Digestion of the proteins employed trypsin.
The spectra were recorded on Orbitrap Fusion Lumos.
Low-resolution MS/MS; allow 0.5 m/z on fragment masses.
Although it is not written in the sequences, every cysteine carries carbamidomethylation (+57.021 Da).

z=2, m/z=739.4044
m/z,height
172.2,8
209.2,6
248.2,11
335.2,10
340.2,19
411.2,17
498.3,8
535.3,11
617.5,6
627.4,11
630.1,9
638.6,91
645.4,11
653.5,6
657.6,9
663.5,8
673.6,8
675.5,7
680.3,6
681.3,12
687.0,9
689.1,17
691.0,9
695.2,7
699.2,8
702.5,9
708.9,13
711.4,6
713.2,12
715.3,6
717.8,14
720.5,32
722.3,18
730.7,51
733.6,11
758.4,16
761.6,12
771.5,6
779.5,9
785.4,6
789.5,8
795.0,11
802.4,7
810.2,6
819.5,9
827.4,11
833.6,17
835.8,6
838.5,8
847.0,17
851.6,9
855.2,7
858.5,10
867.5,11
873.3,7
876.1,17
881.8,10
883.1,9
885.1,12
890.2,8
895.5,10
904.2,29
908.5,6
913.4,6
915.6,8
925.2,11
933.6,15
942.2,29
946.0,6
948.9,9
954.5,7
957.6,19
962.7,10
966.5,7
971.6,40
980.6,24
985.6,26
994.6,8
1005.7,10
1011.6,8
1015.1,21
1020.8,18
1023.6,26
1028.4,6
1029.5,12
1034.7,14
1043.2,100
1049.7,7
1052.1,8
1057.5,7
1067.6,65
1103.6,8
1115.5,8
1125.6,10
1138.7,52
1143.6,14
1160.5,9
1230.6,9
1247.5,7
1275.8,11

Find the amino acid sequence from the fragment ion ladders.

The precursor ion (m/z 739.4044, charge 2+) has a neutral mass of 1476.794 Da.

y ions read from the C-terminal end; the starting point is water plus a proton (19.018):
y2 248.2: +229.2 = a gap consistent with D + N, or K/Q + T
y3 335.2: +87.0 = S
y5 535.3: +200.1 = a gap consistent with A + E, or L/I + S, or T + V
y6 663.5: +128.2 = K/Q
y7 720.5: +57.0 = G
y8 833.6: +113.1 = L/I
y9 980.6: +147.0 = F
y10 1067.6: +87.0 = S
y11 1138.7: +71.1 = A
y12 1275.8: +137.1 = H
Between the last y ion and the whole peptide (MH+): 202.0 = a gap consistent with A + M, or D + S, or T + T

b series, read from the N-terminus, starting from a proton (1.007):
b? 340.2: +339.2 = a gap, left open
b? 411.2: +71.0 = A
b? 498.3: +87.1 = S
b? 758.4: +260.1 = a gap consistent with E + M, or F + L/I, or L/I + M(+15.99), or P + Y
b? 1143.6: +385.2 = a gap, left open
b? 1230.6: +87.0 = S
Remainder from the last b ion to MH+ minus water: 229.2 = a gap consistent with D + N, or K/Q + T

Putting the steps together: <gap 202.0>HASFLG(K/Q)<gap 200.1>S<gap 229.2>. This is not a full sequence. Read L as L or I.

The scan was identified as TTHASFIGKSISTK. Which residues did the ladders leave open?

202.0 Da is TT, whose residues add up to 202.095.
200.1 Da is SI, whose residues add up to 200.116.
229.2 Da is TK, whose residues add up to 229.143.
Peptide mass: 1476.794 Da (calculated).

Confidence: 0.99
Fragment ions: y2 +TK (248.2), y3 +S (335.2), y5 +SI (535.3), y6 +K (663.5), y7 +G (720.5), y8 +I (833.6), y9 +F (980.6), y10 +S (1067.6), y11 +A (1138.7), y12 +H (1275.8), y12²⁺ (638.6), y13²⁺ +T (689.1), b3 +TTH (340.2), b4 +A (411.2), b5 +S (498.3), b7 +FI (758.4), b11 (1143.6), b12 +S (1230.6), y10-H2O (1049.7), b6-H2O (627.4), b11-H2O (1125.6), y6-H2O or b6 (645.4), prec-H2O²⁺ (730.7)